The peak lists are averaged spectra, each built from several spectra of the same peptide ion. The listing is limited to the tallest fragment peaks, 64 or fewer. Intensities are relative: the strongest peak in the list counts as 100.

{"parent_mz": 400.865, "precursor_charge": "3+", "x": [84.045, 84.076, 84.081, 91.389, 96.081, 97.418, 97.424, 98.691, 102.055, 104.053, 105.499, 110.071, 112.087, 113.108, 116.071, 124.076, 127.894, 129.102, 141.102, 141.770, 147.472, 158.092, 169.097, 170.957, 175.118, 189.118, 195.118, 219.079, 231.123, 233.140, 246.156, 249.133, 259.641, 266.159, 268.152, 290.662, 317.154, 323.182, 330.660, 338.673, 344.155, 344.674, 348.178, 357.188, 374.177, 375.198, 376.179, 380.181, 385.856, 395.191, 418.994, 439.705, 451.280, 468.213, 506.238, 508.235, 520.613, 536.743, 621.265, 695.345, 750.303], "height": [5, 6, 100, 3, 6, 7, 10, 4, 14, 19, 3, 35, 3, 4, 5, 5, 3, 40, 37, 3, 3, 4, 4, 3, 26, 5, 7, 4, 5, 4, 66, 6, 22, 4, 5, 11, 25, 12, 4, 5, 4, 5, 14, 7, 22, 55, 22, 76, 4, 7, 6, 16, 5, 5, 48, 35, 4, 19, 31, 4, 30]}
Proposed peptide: KHK(+57.02)EDMEAR
Match confidence: toss-up
Close rivals: KH(+57.02)KEDMEAR [toss-up]
Same sequence; the site is what is uncertain.
Fragment ions for the first candidate:
84.045  imm(E-H2O)
84.081  imm(K-NH3)
102.055  imm(E)
104.053  imm(M)
110.071  imm(H)
112.087  imm(R-NH3)
158.092  y_1-NH3
175.118  y_1
246.156  y_2
249.133  b_2-NH3
266.159  b_2
290.662  b_4++
323.182  internal-HK(+57.02)
348.178  b_5++
357.188  y_3-H2O
375.198  y_3
395.191  p-NH3+++
451.280  b_3
468.213  y_7++
506.238  y_4
536.743  y_8++
621.265  y_5
695.345  b_5
750.303  y_6

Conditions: Biological source: Escherichia coli. Fragmentation was done with HCD.